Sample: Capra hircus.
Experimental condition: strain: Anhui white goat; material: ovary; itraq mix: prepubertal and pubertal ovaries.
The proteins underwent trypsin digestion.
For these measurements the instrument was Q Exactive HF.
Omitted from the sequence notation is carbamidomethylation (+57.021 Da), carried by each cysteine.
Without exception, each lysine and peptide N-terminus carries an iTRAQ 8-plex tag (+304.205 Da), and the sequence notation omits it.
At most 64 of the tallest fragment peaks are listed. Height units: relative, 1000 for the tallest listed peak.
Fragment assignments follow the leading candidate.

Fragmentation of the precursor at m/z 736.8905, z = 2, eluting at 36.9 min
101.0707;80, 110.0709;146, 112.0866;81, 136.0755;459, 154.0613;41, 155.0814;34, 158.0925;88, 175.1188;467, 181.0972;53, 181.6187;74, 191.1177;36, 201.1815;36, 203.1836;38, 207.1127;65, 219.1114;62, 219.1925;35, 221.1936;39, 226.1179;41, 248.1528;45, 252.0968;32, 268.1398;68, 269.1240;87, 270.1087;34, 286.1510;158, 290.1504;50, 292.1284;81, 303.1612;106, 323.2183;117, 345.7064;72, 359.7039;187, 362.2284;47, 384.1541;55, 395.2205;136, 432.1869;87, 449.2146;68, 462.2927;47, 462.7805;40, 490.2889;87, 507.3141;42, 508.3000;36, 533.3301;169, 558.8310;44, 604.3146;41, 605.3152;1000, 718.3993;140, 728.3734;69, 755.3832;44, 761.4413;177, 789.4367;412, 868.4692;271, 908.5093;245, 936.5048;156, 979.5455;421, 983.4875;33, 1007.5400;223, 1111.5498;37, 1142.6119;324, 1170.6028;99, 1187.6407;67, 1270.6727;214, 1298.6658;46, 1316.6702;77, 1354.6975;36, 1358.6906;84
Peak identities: no assignments
Peptide matches: not identified